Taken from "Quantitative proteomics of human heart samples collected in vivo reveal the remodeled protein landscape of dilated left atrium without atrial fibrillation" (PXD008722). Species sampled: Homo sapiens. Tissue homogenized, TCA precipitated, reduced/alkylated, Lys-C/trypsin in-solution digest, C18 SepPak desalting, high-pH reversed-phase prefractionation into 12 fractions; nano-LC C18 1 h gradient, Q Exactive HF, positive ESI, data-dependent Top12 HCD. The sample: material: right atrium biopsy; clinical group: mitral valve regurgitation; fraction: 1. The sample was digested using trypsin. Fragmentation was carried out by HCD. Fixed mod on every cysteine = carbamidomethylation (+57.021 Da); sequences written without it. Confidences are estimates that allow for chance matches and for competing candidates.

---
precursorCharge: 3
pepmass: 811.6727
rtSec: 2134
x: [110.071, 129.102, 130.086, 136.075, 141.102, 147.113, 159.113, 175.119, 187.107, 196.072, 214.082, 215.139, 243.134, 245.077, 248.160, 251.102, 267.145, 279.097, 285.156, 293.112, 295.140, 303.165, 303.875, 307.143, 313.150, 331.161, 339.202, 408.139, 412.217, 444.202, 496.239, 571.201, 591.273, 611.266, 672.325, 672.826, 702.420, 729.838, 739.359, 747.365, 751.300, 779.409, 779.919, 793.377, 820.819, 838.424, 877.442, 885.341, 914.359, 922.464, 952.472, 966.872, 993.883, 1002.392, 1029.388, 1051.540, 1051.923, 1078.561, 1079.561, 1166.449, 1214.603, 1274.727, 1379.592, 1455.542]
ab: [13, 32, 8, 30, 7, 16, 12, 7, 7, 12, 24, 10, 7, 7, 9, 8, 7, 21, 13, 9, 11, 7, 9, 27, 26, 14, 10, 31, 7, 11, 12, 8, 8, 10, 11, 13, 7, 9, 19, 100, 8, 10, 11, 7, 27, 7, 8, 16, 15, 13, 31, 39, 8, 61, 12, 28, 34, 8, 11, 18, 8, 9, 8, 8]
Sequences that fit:
  GSSVVAYEGQSW[Oxidation]HDYCFHCK (70%)
Neutral mass: 2431.996 Da
Fragment assignments: 110.071 (imm. H), 129.102 (y1-H2O), 130.086 (y1-NH3), 136.075 (imm. Y), 147.113 (y1), 159.113 (int. SV-CO), 187.107 (int. SV), 214.082 (b3-H2O), 251.102 (int. DY-CO), 279.097 (int. DY), 293.112 (int. YE), 303.165 (a4), 307.143 (y2), 313.150 (b4-H2O), 331.161 (b4), 412.217 (b5-H2O), 444.202 (y3), 591.273 (y4), 751.300 (y5), 793.377 (b8), 820.819 (y12++), 885.341 (y13++), 914.359 (y6), 966.872 (y14++), 993.883 (y15-NH3++), 1002.392 (y15++), 1029.388 (y7), 1051.923 (y16++), 1166.449 (y8), 1455.542 (y10)